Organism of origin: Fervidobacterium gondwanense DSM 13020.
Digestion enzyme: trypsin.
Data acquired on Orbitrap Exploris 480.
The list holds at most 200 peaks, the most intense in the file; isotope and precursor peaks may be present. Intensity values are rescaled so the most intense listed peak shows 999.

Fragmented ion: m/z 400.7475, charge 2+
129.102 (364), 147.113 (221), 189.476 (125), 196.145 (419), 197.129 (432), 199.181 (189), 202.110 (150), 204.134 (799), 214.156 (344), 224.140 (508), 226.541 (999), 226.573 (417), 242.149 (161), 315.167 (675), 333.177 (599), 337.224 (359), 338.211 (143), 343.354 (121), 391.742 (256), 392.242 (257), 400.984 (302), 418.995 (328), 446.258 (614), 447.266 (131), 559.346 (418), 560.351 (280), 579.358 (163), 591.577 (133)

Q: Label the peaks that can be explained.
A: 129.102 is y1-H2O, 147.113 is y1, 204.134 is y2, 214.156 is a2, 224.140 is b2-H2O, 242.149 is b2, 315.167 is y3-H2O, 333.177 is y3, 337.224 is b3-H2O, 338.211 is b3-NH3, 391.742 is parent-H2O++, 392.242 is parent-H2O++ M+1, 446.258 is y4, 447.266 is y4 M+1, 559.346 is y5, 560.351 is y5 M+1, 579.358 is b5-H2O

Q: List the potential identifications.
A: QLIIEGK
Confidence in the match: 0.90
Close rivals: QLLIEGK, probability 0.10
The sequence fits with Ile and with Leu.

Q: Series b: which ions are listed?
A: b2.